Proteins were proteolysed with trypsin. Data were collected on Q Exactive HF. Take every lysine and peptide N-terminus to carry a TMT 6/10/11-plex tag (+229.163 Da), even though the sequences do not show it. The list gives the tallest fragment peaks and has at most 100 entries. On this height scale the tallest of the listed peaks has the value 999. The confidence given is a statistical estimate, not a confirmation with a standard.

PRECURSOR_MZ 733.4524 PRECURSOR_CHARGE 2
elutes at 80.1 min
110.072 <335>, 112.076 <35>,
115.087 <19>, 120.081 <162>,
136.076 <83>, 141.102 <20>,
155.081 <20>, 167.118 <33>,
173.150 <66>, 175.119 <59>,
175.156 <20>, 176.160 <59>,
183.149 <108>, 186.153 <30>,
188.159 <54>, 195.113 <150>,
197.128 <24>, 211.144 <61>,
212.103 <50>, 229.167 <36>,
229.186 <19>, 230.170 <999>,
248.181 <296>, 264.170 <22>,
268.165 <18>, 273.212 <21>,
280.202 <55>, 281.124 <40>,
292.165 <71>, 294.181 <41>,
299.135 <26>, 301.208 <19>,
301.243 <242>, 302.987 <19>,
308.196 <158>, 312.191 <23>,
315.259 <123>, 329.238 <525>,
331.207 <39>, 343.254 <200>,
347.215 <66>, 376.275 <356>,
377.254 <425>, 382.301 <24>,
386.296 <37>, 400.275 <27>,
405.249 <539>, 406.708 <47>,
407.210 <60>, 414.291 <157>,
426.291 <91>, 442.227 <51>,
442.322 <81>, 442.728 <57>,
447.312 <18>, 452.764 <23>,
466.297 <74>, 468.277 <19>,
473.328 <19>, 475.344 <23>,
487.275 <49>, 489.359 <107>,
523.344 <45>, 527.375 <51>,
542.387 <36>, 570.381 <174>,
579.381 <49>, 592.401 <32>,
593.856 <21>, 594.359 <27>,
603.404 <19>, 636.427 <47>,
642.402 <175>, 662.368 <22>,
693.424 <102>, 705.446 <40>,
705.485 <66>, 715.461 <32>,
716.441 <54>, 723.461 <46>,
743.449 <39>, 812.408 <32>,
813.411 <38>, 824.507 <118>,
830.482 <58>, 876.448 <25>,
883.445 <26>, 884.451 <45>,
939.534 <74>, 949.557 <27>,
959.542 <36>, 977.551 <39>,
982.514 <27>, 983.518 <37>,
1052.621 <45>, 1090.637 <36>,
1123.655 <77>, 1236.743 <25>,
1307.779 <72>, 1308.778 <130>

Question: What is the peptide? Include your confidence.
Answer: LALDTSFLK - confident

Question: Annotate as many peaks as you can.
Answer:
230.170  tag ion
376.275  y1
343.254  b1
642.402  b4
120.081  imm. F
414.291  b2
315.259  a1
824.507  y5
489.359  y2
1123.655  y8
939.534  y6
830.482  b6
527.375  b3
636.427  y3
723.461  y4
1052.621  y7
705.446  y4-H2O
743.449  b5
977.551  b7
386.296  a2
1090.637  b8
959.542  b7-H2O
949.557  a7

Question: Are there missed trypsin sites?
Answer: Zero missed sites.

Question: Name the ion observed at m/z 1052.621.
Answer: m/z 1052.621 is due to y7, that is, the last 7 residues (LDTSFLK), charge 1+.

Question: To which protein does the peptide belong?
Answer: Leiomodin-3 (LMOD3, A0A3Q2I5W3), residues 229 to 237.